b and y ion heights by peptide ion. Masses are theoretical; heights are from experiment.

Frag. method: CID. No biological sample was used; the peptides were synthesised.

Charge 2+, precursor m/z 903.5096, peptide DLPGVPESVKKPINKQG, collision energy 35
383.193 4 b4+
446.236 2 y4+
482.261 8 b5+
549.835 2 y10++
656.373 16 y6+
662.883 36 y12++
712.417 3 y13++
740.928 2 y14++
784.468 11 y7+
789.454 100 y15++
795.388 2 b8+
801.964 15 b15++
845.996 69 y16++
865.994 13 b16++
894.457 7 b9+
912.562 5 y8+
1011.631 2 y9+
1098.663 5 y10+
1150.647 12 b11+
1227.706 2 y11+
1324.758 72 y12+
1360.783 3 b13+
1474.826 2 b14+
1480.848 2 y14+

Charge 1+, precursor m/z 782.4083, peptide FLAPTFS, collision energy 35
253.118 4 y2+
354.166 2 y3+
451.219 100 y4+
522.256 29 y5+
530.297 5 b5+
635.340 2 y6+
677.366 69 b6+

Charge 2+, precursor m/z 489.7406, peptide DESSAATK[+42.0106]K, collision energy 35
147.113 4 y1+
245.077 53 b2+
317.218 17 y2+
324.190 1 y6++
332.109 19 b3+
367.706 9 y7++
416.688 2 b8++
418.266 27 y3+
419.141 12 b4+
432.227 7 y8++
560.340 33 y5+
561.215 21 b6+
647.372 33 y6+
662.263 8 b7+
734.404 100 y7+
832.368 9 b8+

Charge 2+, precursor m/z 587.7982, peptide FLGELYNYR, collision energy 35
261.160 21 b2+
318.181 4 b3+
338.182 4 y2+
429.211 4 y6++
447.224 12 b4+
452.225 14 y3+
457.722 2 y7++
514.264 6 y8++
560.308 13 b5+
615.289 43 y4+
723.371 6 b6+
728.373 35 y5+
837.414 1 b7+
857.415 6 y6+
914.437 100 y7+
1027.521 2 y8+

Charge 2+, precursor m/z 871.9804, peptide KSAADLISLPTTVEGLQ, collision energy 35
317.182 1 y3+
446.225 4 y4+
473.235 2 b5+
545.293 2 y5+
586.320 5 b6+
599.838 1 b12++
646.341 2 y6+
699.404 37 b7+
713.893 2 b14++
742.404 16 b15++
747.388 1 y7+
786.436 13 b8+
798.946 12 b16++
844.441 100 y8+
899.520 95 b9+
957.525 12 y9+
996.572 1 b10+
1044.557 27 y10+
1097.620 3 b11+
1157.641 4 y11+
1198.668 5 b12+
1270.725 2 y12+
1297.736 15 b13+
1426.779 8 b14+
1483.800 3 b15+
1596.884 7 b16+

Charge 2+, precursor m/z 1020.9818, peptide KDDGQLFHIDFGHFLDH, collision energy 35
359.156 2 b3+
384.188 2 y3+
531.256 4 y4+
544.236 1 b5+
657.320 4 b6+
668.315 2 y5+
725.337 4 y6+
755.857 3 b13++
804.389 10 b7+
813.397 2 y13++
829.392 6 b14++
841.907 9 y14++
872.405 27 y7+
885.934 12 b15++
899.421 20 y15++
941.448 10 b8+
943.447 100 b16++
956.934 11 y16++
987.432 14 y8+
1054.532 14 b9+
1100.516 9 y9+
1169.559 30 b10+
1237.575 13 y10+
1316.627 6 b11+
1373.648 3 b12+
1384.643 7 y11+
1497.727 2 y12+
1510.707 4 b13+
1657.776 3 b14+
1682.807 3 y14+
1770.860 3 b15+
1885.887 4 b16+